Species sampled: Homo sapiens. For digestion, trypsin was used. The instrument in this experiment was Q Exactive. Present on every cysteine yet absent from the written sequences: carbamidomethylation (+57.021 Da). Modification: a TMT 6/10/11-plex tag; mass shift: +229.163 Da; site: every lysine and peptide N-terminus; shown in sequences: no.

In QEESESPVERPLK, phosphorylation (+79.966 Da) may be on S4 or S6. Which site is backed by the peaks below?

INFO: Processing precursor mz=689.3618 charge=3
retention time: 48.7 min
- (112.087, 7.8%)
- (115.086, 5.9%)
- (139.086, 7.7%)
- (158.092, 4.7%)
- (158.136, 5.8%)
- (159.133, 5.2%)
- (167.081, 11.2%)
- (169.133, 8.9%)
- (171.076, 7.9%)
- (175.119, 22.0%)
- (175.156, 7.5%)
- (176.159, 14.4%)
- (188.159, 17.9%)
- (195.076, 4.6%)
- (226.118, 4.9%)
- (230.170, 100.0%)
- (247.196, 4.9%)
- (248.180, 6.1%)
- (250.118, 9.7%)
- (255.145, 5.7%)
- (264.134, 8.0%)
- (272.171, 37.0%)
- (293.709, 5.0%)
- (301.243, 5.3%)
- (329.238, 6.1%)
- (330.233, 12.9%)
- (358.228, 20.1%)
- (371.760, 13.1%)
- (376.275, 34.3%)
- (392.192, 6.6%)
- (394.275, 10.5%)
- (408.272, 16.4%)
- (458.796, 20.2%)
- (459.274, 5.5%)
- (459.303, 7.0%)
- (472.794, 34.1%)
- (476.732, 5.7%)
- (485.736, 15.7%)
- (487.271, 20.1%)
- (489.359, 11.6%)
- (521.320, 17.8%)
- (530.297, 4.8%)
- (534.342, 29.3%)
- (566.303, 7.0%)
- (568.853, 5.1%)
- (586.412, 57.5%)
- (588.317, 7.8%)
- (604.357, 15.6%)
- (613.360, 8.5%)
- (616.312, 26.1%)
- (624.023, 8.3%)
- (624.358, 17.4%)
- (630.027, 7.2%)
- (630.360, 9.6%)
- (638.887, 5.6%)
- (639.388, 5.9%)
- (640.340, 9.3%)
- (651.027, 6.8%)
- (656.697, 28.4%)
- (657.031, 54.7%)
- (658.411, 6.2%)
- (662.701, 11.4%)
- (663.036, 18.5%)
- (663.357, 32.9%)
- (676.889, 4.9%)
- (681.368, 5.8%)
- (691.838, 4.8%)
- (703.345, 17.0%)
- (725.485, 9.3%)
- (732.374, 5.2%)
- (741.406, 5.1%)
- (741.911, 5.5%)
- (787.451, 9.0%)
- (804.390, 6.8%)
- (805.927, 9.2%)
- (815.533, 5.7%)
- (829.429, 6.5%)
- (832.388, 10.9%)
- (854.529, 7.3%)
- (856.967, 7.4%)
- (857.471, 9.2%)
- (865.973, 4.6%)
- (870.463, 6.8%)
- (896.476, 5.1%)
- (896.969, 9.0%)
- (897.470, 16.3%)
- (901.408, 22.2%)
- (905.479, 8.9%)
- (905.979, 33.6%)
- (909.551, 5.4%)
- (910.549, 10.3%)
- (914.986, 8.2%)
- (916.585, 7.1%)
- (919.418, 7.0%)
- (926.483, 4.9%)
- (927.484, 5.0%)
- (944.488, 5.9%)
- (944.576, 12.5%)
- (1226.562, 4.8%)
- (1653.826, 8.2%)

b4 at 703.345 and b5 at 832.388 can be explained by S6 but not by S4. Site = S6; peptide = QEESES(ph)PVERPLK.

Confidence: 90%
What each peak is:
112.087 imm R-NH3
230.170 tag ion
293.709 y3^2
330.233 a1
358.228 b1
371.760 y4^2
376.275 y1
459.274 a2
487.271 b2
489.359 y2
534.342 y7^2
568.853 y8-H3PO4^2
586.412 y3
588.317 a3
616.312 b3
656.697 prec-H3PO4^3
657.031 prec-H3PO4^3+i
676.889 y10-H3PO4^2
691.838 b10-H3PO4^2
703.345 b4
725.485 y4-NH3
741.406 y11-H3PO4^2
741.911 y11-H3PO4^2+i
804.390 a5
805.927 y12-H3PO4^2
832.388 b5
854.529 y5-NH3
901.408 b6-H3PO4
1226.562 b9-H3PO4